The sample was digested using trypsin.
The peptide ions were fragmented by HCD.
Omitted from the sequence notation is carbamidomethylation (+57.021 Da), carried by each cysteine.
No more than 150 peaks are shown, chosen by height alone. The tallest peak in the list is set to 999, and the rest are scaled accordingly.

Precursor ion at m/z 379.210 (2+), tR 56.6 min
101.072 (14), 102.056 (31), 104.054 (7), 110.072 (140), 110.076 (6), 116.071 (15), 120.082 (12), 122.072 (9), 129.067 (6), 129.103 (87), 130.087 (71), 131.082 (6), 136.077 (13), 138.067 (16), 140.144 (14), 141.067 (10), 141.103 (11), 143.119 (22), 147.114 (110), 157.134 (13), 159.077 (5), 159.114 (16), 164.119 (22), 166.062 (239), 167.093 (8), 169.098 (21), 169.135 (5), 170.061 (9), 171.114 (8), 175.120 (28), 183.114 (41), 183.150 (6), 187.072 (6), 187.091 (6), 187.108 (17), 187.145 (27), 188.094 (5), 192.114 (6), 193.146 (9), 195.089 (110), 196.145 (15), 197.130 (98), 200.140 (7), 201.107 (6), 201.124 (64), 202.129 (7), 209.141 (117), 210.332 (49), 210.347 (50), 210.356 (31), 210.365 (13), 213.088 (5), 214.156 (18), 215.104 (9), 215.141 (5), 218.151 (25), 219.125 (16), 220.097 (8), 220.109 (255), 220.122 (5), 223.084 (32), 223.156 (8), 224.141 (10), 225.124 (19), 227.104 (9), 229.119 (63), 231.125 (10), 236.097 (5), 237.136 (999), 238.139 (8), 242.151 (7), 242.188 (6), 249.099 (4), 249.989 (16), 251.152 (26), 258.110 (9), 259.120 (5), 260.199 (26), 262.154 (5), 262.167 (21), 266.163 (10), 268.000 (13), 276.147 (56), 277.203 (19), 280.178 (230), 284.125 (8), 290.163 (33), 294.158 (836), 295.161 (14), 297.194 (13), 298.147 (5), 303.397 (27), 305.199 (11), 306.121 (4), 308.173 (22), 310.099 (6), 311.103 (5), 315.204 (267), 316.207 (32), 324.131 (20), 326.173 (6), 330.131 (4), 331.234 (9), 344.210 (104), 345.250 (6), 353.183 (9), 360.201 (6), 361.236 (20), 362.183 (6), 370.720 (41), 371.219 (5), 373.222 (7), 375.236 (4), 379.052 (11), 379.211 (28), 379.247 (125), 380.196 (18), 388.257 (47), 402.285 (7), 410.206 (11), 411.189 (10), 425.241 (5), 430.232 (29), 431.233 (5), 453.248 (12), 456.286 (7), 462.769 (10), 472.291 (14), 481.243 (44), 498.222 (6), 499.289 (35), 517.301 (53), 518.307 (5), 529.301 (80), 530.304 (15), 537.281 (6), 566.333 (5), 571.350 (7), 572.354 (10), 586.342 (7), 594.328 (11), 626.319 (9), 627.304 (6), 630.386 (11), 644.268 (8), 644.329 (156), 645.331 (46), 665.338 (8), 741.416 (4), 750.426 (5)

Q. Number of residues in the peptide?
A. Residue count: 7.

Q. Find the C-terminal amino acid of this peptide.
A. Lysine, K.

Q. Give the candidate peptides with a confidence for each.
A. LDVDPAK (99%)

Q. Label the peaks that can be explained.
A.
y1-H2O 129.10
y1-NH3 130.09
y1 147.11
y2-H2O 200.14
a2 201.12
a2 isotope 202.13
y2 218.15
b2 229.12
y3-H2O 297.19
y3 315.20
y3 isotope 316.21
p^2+ 379.21
y4 430.23
y4 isotope 431.23
y5 529.30
y5 isotope 530.30
y6-H2O 626.32
y6-NH3 627.30
y6 644.33
y6 isotope 645.33